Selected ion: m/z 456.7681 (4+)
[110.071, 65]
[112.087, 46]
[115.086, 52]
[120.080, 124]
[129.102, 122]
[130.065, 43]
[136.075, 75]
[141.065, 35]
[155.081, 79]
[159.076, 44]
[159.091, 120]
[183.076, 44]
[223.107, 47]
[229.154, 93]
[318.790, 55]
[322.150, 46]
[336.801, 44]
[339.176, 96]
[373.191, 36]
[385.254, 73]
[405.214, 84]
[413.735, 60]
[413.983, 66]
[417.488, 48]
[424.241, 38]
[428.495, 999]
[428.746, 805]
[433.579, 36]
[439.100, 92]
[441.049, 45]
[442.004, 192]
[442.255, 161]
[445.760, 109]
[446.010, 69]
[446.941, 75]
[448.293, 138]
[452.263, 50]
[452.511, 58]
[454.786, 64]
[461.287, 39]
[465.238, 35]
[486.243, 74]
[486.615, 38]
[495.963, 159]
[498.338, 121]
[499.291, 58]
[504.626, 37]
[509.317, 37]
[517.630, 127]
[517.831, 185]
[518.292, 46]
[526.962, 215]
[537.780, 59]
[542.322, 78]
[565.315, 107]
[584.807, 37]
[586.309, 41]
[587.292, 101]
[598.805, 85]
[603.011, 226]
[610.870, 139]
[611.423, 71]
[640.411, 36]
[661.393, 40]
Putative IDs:
1) (-17.03)-QARFTWRGARLLRPL (prob. 0.99)
Modifications: cyclisation to pyroglutamate on the N-terminus
Formula: C84H134N28O18
Precursor error: +0.1 ppm
Bonds covered: 9 of 14
Protein match: Phospholipid phosphatase 3 (PLPP3, O14495)
Protein positions: 215-229
Taxon: Homo sapiens
Observed mass: 1823.043 Da
Labelled peaks:
229.154  y2
385.254  y3
498.338  y4
611.423  y5
448.293  y8^2
446.941  y11^3
495.963  y12^3
183.076  b2
339.176  b3
486.243  b4
587.292  b5
465.238  b7^2
405.214  b10^3
517.831  y9-NH3^2
610.870  y10-NH3^2
661.393  y11-NH3^2
322.150  b3-NH3
598.805  b10-NH3^2
155.081  a2
452.263  precursor-H2O^4
452.511  precursor-NH3^4
112.087  R-NH3 immonium
120.080  F immonium
159.091  W immonium

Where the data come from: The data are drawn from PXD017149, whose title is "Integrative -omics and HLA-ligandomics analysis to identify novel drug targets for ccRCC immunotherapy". The sample is from Homo sapiens. Recorded for this sample: material: tumor tissue; clinical group: clear cell renal cell carcinoma; extract: HLA class II peptides (Tü39 and L243 immunoprecipitation). Protease: none. For these measurements the instrument was LTQ Orbitrap and fragmentation was done by HCD.